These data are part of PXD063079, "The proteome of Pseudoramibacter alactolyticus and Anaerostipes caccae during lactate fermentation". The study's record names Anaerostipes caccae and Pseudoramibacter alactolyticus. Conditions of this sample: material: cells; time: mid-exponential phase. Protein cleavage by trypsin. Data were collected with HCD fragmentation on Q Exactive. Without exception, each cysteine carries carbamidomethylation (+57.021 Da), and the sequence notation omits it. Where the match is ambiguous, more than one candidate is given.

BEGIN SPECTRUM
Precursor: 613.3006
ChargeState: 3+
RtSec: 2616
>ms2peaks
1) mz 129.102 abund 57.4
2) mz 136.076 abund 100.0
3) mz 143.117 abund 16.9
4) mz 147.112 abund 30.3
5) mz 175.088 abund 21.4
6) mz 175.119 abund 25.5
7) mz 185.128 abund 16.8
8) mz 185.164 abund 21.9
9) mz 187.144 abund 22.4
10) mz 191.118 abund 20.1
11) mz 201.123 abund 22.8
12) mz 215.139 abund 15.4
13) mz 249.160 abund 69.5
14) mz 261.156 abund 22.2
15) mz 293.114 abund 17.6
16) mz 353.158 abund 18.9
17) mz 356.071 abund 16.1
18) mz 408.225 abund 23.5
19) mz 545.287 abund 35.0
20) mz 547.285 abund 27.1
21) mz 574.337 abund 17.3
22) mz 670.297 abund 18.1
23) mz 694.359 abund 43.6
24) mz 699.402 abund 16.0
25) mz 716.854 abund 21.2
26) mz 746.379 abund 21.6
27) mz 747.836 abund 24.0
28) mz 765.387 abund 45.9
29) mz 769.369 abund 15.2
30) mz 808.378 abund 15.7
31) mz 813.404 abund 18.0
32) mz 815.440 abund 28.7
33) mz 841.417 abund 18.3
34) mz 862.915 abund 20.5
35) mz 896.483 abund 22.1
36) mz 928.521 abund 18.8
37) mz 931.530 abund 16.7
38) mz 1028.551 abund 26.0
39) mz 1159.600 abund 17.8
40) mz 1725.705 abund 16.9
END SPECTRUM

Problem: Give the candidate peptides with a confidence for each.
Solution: IYETGDMEQLIHFNK
Estimated confidence: 0.99

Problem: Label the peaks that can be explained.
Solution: 129.102 = y1-H2O, 136.076 = immonium Y, 147.112 = y1, 249.160 = a2, 261.156 = y2, 408.225 = y3, 545.287 = y4, 716.854 = y12^2, 862.915 = y14^2, 1028.551 = y8, 1159.600 = y9